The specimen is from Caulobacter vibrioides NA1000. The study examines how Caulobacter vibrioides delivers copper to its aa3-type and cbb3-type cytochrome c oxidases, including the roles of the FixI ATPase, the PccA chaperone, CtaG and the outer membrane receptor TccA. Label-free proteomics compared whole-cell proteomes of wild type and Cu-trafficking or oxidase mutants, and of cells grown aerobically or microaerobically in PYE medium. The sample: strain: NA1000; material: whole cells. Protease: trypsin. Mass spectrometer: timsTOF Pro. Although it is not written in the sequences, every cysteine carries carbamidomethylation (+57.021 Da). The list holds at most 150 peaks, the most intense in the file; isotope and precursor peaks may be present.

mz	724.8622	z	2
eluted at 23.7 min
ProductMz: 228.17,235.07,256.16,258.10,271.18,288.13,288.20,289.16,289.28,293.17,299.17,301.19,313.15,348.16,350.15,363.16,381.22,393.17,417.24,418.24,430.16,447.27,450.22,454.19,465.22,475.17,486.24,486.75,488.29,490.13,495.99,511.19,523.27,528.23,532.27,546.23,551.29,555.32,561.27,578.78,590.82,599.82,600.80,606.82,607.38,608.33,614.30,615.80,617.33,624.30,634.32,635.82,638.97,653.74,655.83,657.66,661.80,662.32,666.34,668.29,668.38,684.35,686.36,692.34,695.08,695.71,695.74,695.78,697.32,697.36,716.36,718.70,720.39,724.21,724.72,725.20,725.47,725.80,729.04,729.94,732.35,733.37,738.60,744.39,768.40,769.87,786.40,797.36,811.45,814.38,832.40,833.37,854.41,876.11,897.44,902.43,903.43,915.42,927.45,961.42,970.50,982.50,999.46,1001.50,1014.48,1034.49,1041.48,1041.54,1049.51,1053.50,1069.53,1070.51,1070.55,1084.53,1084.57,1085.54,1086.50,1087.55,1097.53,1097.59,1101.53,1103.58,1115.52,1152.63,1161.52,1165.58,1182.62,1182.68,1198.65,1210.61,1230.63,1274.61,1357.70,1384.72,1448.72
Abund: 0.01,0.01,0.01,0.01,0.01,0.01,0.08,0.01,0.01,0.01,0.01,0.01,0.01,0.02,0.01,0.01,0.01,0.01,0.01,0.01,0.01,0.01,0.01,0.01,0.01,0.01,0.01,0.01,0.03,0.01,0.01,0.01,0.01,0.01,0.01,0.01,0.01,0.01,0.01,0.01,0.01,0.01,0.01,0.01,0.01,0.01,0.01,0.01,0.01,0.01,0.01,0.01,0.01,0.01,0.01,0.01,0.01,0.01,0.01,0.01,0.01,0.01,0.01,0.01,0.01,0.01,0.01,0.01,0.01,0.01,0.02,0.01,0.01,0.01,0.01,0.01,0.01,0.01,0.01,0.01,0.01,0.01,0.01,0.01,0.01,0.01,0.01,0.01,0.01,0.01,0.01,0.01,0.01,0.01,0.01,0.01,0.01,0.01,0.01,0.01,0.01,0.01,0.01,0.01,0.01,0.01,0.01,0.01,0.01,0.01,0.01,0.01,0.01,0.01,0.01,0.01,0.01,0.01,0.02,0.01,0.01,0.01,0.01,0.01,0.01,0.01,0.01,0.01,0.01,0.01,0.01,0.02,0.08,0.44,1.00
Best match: M(ox)SLGGVRDEAEIR (90%)
Mods: oxidation on M1
Molecular formula: C58H101N19O22S
Monoisotopic mass: 1447.7089 Da
Precursor error: +0.6 ppm
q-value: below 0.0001
Protein: Lon protease (lon, B8GX12)
Observed mass: 1447.710 Da
What each peak is: 235.07 is b2 | 271.18 is y2-NH3 | 288.20 is y2 | 348.16 is b3 | 417.24 is y3 | 488.29 is y4 | 551.29 is y10++ | 561.27 is b6 | 617.33 is y5 | 716.36 is p-NH3++ | 732.35 is y6 | 768.40 is b8-CH4SO | 832.40 is b8 | 970.50 is y8-NH3 | 1014.48 is b10-H2O | 1084.53 is y10-NH3 | 1085.54 is y10-NH3 M+1 | 1097.53 is b11-CH4SO | 1161.52 is b11 | 1274.61 is b12 | 1448.72 is p